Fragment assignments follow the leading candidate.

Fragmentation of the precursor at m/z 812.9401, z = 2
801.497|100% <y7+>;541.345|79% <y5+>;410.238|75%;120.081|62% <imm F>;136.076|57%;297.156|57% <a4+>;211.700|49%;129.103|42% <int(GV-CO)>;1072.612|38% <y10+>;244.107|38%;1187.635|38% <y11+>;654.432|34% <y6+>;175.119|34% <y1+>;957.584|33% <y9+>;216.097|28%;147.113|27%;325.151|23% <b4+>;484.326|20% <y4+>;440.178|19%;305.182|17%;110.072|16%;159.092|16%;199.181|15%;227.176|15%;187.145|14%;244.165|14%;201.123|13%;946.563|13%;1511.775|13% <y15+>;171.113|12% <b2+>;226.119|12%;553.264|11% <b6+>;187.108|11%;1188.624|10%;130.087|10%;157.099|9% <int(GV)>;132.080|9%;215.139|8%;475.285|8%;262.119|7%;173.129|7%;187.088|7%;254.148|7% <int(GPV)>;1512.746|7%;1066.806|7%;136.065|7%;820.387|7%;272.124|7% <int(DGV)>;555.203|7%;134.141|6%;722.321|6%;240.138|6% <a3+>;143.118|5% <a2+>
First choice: IGN[Ammonia-loss]GLDDGVFLGPVIR
Estimated confidence: 0.75
Lower-ranked matches: something else (prob. 0.25)
Neutral mass: 1623.866 Da

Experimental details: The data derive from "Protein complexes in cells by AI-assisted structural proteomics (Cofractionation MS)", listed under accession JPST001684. This sample is of Bacillus subtilis subsp. subtilis str. 168 origin. The protease used was trypsin. For these measurements the instrument was Q Exactive.